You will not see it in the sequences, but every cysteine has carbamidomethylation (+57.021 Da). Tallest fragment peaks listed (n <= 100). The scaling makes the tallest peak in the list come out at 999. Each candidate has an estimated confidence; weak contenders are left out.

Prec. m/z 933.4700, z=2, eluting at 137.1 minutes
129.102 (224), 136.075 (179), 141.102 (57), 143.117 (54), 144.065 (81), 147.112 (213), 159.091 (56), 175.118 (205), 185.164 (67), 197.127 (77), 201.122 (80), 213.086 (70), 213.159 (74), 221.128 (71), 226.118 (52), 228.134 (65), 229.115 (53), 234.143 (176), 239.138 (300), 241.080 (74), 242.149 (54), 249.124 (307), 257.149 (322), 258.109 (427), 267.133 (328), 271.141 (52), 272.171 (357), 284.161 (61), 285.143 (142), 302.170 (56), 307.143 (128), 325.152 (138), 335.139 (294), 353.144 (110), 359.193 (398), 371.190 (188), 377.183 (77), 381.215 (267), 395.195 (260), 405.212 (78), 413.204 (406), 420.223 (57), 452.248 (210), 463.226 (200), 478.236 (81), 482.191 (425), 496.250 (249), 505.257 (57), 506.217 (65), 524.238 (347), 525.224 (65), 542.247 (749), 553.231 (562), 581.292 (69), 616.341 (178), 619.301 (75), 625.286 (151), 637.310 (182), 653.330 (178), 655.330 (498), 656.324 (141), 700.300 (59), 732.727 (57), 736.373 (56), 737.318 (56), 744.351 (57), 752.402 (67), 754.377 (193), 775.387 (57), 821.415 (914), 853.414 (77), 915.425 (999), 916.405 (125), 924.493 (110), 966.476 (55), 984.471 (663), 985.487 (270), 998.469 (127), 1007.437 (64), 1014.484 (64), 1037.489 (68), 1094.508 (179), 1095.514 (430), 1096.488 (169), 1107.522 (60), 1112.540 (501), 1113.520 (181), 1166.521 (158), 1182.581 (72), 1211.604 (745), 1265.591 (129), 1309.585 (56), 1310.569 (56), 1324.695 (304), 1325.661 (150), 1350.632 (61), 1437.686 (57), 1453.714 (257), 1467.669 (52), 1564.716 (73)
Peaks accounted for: y1 (147.112), y3 (359.193), y4 (496.250), y5 (625.286), y7 (821.415), y8 (984.471), y9 (1112.540), y10 (1211.604), y11 (1324.695), y12 (1453.714), b2 (285.143), b3 (413.204), b4 (542.247), b5 (655.330), b12^2 (754.377), y1-H2O (129.102), y4-H2O (478.236), y8-H2O (966.476), y9-H2O (1094.508), y9-NH3 (1095.514), b2-H2O (267.133), b3-H2O (395.195), b4-H2O (524.238), b4-NH3 (525.224), b5-H2O (637.310), a1 (144.065), a2 (257.149), internal LV-CO (185.164), internal PV (197.127), internal PD (213.086), internal LV (213.159), internal VQ (228.134), internal LQ (242.149), internal QE (258.109), internal LQE (371.190), internal PVEH (463.226), Y immonium (136.075)
Peptide candidates:
#1 (ac)-ELQELVQYPVEHPDK | secure, 99%
Modified residues: acetylation on the N-terminus; Theoretical neutral mass: 1864.9207 Da; Mass error: +2.5 ppm; Explained intensity: 54%; Protein match: Transitional endoplasmic reticulum ATPase (VCP, P55072); Organism: Homo sapiens; Observed mass: 1864.925 Da

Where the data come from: Source species: Homo sapiens. Experimental condition: strain: OVISE; material: cultured cells; genotype: ARID1A mutant with tet-inducible wild-type ARID1A; treatment: doxycycline (ARID1A induction); dose: 1 µg/ml; time: 96 h; medium: RPMI 1640 with 10% fetal calf serum. Cleaved with trypsin. Fragmentation by HCD.